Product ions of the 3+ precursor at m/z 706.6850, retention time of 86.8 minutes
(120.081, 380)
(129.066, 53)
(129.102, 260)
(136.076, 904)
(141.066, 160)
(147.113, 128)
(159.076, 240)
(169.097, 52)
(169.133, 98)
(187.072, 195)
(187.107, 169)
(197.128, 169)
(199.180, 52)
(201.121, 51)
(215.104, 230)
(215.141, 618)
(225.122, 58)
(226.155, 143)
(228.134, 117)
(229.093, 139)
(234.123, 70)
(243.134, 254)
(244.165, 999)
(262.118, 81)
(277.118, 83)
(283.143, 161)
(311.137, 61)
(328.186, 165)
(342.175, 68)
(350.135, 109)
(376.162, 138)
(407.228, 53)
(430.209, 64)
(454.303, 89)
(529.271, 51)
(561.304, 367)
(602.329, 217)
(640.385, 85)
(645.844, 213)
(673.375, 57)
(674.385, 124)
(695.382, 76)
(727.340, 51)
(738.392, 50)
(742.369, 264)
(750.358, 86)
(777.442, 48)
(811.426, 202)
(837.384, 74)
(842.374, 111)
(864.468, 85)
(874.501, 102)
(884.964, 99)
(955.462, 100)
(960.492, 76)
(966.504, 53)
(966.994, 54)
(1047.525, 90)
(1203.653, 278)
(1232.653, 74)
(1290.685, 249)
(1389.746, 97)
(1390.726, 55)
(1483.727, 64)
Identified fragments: Imm-F = 120.081; y1-H2O = 129.102; Imm-Y = 136.076; y1 = 147.113; a2 = 159.076; b2 = 187.072; internal-SI = 201.121; internal-EL-CO = 215.141; internal-EL-H2O = 225.122; y2-H2O = 226.155; internal-EL = 243.134; y2 = 244.165; internal-FE = 277.118; internal-YF-CO = 283.143; internal-YF = 311.137; b3 = 350.135; y3 = 407.228; y5 = 561.304; y12 2+ = 673.375; y6 = 674.385; y14 2+ = 811.426; y8 = 874.501; y15 2+ = 884.964; y16 2+ = 966.504; y11 = 1232.653
Matches:
- GEYFFELDDKSILPGYPK	confident
Mods: none
Calculated monoisotopic mass: 2117.0357 Da
Intensity explained: 57%
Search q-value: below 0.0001
Taxon: Dicentrarchus labrax

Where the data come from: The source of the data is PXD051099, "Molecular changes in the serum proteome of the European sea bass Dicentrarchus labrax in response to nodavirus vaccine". This one is from Dicentrarchus labrax. Enzyme used for proteolysis: trypsin. Instrument for these spectra: Orbitrap Exploris 480.